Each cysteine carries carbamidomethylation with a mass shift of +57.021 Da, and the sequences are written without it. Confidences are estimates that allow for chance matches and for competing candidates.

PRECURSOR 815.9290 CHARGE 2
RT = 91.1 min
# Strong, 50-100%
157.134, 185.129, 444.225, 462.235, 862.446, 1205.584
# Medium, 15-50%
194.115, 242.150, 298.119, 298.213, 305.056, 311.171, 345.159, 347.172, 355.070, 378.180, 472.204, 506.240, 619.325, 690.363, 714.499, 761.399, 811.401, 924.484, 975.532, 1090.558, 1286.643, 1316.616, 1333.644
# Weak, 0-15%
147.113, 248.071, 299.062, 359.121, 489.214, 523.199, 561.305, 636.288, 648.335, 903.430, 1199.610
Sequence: ALLQDDITAAIQCAK
Chance of being right: 0.99
Elemental formula: C69H119N19O24S
Bond coverage: 12 of 14
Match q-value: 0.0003
Residues the ladder does not order: A1-L2, C13-A14
Fragment ions: 147.113 is y1 | 157.134 is a2 | 185.129 is b2 | 242.150 is int. LQ | 298.213 is b3 | 359.121 is int. QDD | 378.180 is y3 | 472.204 is int. LQDD | 489.214 is y4-NH3 | 506.240 is y4 | 619.325 is y5 | 690.363 is y6 | 761.399 is y7 | 862.446 is y8 | 975.532 is y9 | 1090.558 is y10 | 1205.584 is y11 | 1316.616 is y12-NH3 | 1333.644 is y12

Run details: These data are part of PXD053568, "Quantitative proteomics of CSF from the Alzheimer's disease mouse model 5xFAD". The sample analysed here came from Mus musculus. Digestion was done with trypsin. Which instrument and fragmentation? Q Exactive HF and HCD.